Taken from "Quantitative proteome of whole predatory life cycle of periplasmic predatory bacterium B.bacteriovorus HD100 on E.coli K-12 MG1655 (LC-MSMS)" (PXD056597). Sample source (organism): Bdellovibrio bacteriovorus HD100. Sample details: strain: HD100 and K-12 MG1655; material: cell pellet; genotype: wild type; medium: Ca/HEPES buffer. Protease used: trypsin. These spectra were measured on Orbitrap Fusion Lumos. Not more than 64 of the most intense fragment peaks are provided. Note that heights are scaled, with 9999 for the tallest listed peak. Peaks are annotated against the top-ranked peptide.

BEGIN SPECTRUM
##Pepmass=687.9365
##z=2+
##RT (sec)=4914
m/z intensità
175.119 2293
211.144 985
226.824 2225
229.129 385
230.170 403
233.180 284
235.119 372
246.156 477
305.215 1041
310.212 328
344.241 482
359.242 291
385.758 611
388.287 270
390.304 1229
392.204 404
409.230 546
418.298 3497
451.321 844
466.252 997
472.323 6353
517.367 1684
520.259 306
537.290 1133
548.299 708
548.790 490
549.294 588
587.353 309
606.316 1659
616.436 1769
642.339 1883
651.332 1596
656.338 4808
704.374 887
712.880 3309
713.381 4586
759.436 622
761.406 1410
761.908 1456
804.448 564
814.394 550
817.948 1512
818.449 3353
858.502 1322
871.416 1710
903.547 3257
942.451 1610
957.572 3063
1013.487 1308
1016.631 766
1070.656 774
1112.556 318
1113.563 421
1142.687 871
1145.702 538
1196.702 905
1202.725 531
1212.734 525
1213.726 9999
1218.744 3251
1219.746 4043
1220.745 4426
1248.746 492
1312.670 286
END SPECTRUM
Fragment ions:
| m/z | ion |
|---|---|
| 175.119 | y_1 |
| 246.156 | y_2 |
| 359.242 | y_3 |
| 472.323 | y_4 |
| 587.353 | y_5 |
| 759.436 | y_7 |
| 858.502 | y_8 |
| 957.572 | y_9 |
| 418.298 | b_1 |
| 517.367 | b_2 |
| 616.436 | b_3 |
| 903.547 | b_6 |
| 1016.631 | b_7 |
| 229.129 | y_2-17 |
| 390.304 | a_1 |
| 305.215 | tag ion |
Sequence: (+304.21)-IVVATDLLAR - secure
Modified residues: a TMTpro tag on the N-terminus; Calculated mass: 1373.8567 Da; Backbone bonds with an ion: 8 of 9; Protein: ATP-dependent RNA helicase (B9G79_16745, A0A1Z3NCA9); Location: 323-332; Protein's organism: Bdellovibrio bacteriovorus; Precursor neutral mass: 1373.858 Da